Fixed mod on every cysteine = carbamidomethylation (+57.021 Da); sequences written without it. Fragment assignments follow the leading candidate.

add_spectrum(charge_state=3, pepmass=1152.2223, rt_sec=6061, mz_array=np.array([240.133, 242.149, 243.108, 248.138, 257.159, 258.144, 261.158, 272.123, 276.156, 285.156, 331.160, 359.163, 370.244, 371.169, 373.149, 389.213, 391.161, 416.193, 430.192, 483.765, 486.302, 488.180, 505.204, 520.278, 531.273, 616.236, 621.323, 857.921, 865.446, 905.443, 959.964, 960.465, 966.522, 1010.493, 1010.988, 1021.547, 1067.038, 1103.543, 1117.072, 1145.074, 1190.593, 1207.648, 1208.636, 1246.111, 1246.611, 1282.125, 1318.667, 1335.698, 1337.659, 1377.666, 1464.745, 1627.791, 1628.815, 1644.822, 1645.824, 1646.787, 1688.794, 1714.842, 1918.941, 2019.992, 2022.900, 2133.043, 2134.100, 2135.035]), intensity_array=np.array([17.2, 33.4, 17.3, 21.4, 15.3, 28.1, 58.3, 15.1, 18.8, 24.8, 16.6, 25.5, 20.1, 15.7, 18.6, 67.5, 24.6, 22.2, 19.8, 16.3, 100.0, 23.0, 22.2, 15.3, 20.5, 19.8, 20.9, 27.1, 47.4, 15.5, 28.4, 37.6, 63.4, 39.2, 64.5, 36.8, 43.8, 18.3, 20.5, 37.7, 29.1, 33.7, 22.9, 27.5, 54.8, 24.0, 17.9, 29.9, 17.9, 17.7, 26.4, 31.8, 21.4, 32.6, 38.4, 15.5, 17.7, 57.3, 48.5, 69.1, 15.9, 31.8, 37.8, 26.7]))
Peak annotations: 276.16 = y2 +EK; 520.28 = y4 +ML; 621.32 = y5 +T; 865.45 = y7 +PF; 1021.55 = y8 +R; 1207.65 = y10 +SV; 1335.70 = y11 +Q; 1464.75 = y12 +E; 1627.79 = y13 +Y; 1714.84 = y14 +S; 857.92 = y14^2; 1918.94 = y16 +GF; 959.96 = y16^2; 2019.99 = y17 +T; 1010.49 = y17^2; 2133.04 = y18 +I; 1067.04 = y18^2; 1145.07 = y20^2 +GV; 1246.11 = y22^2 +SD; 261.16 = b2 +FL; 389.21 = b3 +Q; 258.14 = y2-H2O; 1318.67 = y11-NH3; 242.15 = internal LQ; 243.11 = internal NQ; 272.12 = internal DGV; 391.16 = internal QFD; 505.20 = internal QFDN; 960.47 = y16^2 13C; 1010.99 = y17^2 13C; 1246.61 = y22^2 13C
Top hit: FLQFDNQASDGVITGFSYEQSVRPFTMLEK, 0.99
Modified residues: none; Formula: C156H232N38O49S; Calculated mass: 3453.6551 Da; Precursor mass error: -2.9 ppm; Matched intensity: 57%; Observed mass: 3453.645 Da

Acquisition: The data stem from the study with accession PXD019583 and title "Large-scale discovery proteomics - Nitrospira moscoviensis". The sample was taken from Nitrospira moscoviensis. Experimental condition: run type: fraction series; strain: M-1; genome: NZ_CP011801.1; material: cells; medium: NOB mineral salts medium with nitrite; setting: membrane bioreactor, steady state; extract: soluble protein fraction, high pH reversed-phase fractionated; fraction: high pH fraction 8. Enzyme used for proteolysis: trypsin. Measurements were performed with Q Exactive as the instrument.